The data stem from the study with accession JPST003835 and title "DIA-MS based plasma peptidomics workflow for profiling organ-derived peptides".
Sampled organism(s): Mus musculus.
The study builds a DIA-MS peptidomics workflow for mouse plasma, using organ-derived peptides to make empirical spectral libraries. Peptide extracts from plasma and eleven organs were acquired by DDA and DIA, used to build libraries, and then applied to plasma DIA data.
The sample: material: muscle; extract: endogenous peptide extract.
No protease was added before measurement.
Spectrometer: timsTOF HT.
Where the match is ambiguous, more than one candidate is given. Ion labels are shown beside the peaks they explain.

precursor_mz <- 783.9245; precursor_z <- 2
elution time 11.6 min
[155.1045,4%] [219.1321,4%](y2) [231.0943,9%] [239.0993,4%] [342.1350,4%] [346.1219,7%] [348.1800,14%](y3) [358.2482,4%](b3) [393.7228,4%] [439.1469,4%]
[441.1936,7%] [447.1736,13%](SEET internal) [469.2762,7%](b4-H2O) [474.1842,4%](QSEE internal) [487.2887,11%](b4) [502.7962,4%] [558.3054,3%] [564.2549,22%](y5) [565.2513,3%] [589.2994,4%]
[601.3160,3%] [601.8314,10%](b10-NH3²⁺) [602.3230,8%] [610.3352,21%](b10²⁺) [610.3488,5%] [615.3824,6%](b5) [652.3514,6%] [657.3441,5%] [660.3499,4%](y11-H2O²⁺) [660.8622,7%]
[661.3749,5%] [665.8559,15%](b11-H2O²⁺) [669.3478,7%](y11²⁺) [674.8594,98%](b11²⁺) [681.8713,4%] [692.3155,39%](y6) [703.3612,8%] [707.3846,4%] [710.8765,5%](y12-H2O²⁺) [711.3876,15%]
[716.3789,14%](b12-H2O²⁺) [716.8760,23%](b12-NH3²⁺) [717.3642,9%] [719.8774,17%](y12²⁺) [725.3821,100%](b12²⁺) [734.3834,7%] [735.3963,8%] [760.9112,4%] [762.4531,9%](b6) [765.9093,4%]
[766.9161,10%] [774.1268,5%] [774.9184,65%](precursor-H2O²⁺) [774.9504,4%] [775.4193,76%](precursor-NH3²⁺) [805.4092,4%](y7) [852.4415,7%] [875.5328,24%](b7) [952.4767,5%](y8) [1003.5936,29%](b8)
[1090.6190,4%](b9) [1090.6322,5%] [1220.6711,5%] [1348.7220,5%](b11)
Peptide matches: {"KTKEKFLQSEETV": 0.99}
Mods: none | Molecular formula: C69H115N17O24 | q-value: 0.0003 | Protein: Seminal vesicle secretory protein 4 (Svs4, P18419) | Taxon: Mus musculus | Measured neutral mass: 1565.834 Da